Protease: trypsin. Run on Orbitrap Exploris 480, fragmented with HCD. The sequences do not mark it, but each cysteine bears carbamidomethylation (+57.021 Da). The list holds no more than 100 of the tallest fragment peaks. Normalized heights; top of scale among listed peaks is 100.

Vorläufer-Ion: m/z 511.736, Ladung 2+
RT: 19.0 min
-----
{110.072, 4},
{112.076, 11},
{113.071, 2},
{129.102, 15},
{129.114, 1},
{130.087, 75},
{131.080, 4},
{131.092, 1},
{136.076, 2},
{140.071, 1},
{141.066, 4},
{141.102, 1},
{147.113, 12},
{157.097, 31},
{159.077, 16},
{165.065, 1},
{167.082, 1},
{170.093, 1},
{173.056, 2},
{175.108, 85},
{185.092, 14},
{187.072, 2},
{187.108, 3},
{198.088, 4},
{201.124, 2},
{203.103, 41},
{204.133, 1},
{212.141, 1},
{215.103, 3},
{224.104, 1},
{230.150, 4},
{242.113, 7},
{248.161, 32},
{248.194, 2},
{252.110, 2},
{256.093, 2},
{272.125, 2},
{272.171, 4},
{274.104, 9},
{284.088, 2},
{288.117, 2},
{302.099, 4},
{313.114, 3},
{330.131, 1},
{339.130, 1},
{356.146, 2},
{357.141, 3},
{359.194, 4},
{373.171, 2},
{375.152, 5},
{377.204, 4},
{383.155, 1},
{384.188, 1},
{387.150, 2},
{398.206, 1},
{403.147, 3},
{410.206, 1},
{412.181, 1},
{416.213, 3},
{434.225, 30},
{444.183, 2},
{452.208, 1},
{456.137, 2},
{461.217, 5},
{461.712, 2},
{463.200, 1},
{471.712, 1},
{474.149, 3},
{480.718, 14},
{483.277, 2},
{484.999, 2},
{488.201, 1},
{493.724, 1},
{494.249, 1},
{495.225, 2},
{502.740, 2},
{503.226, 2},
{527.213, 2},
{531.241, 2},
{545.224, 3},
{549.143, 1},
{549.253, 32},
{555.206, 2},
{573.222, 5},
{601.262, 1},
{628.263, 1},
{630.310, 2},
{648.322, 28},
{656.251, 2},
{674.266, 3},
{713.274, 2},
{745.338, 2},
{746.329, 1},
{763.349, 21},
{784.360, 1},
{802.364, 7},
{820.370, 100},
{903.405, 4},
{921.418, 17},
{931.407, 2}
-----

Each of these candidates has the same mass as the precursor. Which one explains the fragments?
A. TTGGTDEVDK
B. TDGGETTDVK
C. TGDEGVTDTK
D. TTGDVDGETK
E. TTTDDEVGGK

The answer is D.

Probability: 0.99
Assigned peaks:
820.370,y8
175.108,a2
130.087,y1-NH3
203.103,b2
248.161,y2
549.253,y5
434.225,y4
648.322,y6
763.349,y7
921.418,y9
159.077,internal-TG
129.102,y1-H2O
185.092,b2-H2O
147.113,y1
274.104,internal-TGD
242.113,b3-H2O
802.364,y8-H2O
375.152,b4
461.217,y9²⁺
359.194,y3-H2O
230.150,y2-H2O
141.066,internal-TG-H2O
302.099,internal-DGE
903.405,y9-H2O
377.204,y3
416.213,y4-H2O
357.141,b4-H2O
215.103,internal-DV
187.108,internal-DV-CO
403.147,internal-DGET
387.150,internal-GDVD
630.310,y6-H2O
745.338,y7-H2O
272.125,internal-GDV
531.241,y5-H2O
503.226,precursor-NH3²⁺
173.056,internal-GD
373.171,y7-H2O²⁺
256.093,internal-TGD-H2O
284.088,internal-DGE-H2O
187.072,internal-GE
131.092,y1-NH3 13C
330.131,internal-DVD
628.263,b7-H2O
452.208,y9-H2O²⁺
746.329,y7-NH3